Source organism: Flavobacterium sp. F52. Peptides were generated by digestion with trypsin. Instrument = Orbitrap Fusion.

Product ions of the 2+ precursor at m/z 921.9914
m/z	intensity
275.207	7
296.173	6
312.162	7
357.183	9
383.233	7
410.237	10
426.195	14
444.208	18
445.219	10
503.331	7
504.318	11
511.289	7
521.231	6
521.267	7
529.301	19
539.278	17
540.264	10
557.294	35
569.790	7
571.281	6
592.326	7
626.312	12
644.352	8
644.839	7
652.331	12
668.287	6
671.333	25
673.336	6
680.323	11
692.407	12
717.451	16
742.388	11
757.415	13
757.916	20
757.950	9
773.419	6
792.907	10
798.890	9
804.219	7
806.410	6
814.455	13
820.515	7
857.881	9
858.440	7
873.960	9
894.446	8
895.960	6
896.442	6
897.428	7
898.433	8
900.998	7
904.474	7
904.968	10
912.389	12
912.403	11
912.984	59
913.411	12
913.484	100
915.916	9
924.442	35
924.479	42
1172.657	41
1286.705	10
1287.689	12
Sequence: ESLNLNPEQTTLLDKK
P(correct): 90%
Modified residues: none
Chemical formula: C79H135N21O29
Calculated mass: 1841.9735 Da
Precursor error: -2.8 ppm
Share of listed intensity explained: 48%
Cleavages seen: 7 of 15
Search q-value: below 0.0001
Measured neutral mass: 1841.968 Da
Order not shown by the fragments: E1-L3, P7-E8, Q9-T10, T11-D14
Assignments: 275.207 = y2+, 717.451 = y6+, 1172.657 = y10+, 1286.705 = y11+, 757.415 = y13++, 444.208 = b4+, 557.294 = b5+, 671.333 = b6+, 897.428 = b8+, 529.301 = y9-H2O++, 426.195 = b4-H2O+, 539.278 = b5-H2O+, 540.264 = b5-NH3+, 912.984 = p-H2O++, 913.484 = p-NH3++, 757.916 = y13++ 13C, 898.433 = b8+ 13C